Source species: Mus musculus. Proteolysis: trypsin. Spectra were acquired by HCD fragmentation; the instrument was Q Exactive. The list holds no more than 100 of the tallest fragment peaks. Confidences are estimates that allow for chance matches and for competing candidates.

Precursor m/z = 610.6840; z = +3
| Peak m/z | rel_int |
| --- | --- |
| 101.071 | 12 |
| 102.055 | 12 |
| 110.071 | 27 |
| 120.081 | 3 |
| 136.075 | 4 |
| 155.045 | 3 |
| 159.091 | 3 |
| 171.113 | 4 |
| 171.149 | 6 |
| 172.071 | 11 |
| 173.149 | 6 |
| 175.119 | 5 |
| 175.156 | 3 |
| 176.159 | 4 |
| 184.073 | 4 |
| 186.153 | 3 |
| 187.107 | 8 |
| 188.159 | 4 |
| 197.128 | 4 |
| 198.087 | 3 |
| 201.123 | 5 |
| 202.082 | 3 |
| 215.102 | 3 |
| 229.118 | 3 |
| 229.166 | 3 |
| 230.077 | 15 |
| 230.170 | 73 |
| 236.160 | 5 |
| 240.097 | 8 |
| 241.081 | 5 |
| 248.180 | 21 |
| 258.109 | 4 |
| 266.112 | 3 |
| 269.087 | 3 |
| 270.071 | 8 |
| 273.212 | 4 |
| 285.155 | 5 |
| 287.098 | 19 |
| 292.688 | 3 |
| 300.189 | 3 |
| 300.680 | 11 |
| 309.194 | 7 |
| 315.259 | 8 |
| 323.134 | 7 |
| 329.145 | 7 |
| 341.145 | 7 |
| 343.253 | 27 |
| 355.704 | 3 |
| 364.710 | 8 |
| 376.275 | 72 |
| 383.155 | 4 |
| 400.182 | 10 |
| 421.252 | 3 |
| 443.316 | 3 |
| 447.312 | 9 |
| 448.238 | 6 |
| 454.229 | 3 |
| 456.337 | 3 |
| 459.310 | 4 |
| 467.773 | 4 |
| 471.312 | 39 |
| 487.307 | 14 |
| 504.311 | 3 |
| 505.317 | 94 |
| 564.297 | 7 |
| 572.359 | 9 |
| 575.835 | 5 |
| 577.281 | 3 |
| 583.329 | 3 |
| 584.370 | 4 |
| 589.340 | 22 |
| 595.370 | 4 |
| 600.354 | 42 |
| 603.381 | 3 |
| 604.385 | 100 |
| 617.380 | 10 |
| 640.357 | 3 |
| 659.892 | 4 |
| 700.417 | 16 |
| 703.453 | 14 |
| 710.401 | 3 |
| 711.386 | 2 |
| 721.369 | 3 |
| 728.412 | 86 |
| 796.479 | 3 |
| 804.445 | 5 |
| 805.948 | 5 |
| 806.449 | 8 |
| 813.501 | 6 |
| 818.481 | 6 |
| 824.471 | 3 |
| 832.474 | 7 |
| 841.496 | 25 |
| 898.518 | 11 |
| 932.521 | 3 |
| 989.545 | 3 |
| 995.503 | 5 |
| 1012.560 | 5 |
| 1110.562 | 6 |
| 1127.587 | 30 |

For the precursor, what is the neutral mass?
1829.030 Da = 3 × (m/z − 1.00728).

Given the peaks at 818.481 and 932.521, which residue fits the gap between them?
For a gap of 114.040, the match is asparagine (N), with residue mass 114.043.

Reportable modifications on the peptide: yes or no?
Yes. What should be reported: a TMT 6/10/11-plex tag on the N-terminus and a TMT 6/10/11-plex tag on K12.

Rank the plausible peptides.
(tmt)-LQEQLGNDVVEK(tmt), 99%

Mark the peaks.
y1 at 376.275, y2 at 505.317, y3 at 604.385, y4 at 703.453, y5 at 818.481, y6 at 932.521, y7 at 989.545, b1 at 343.253, b2 at 471.312, b3 at 600.354, b4 at 728.412, b5 at 841.496, b6 at 898.518, b7 at 1012.560, b8 at 1127.587, y2-H2O at 487.307, b3-NH3 at 583.329, b4-H2O at 710.401, b4-NH3 at 711.386, b5-NH3 at 824.471, b8-NH3 at 1110.562, a1 at 315.259, a2 at 443.316, a3 at 572.359, a4 at 700.417, a5 at 813.501, int LG at 171.113, int GN at 172.071, int DV-CO at 187.107, int VE-CO at 201.123, int ND-CO at 202.082, int DV at 215.102, int VE at 229.118, int ND at 230.077, int QE-H2O at 240.097, int QE at 258.109, int LGN at 285.155, int GND at 287.098, int NDV at 329.145, int LGND at 400.182, imm(Q) at 101.071, imm(E) at 102.055, cleaved tag at 230.170

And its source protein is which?
Phosphomannomutase 2 (Pmm2, Q9Z2M7), residues 48 to 59.

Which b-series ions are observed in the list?
b1, b2, b3, b4, b5, b6, b7 and b8.

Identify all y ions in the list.
y1, y2, y3, y4, y5, y6 and y7.

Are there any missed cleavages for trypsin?
Missed cleavages: none.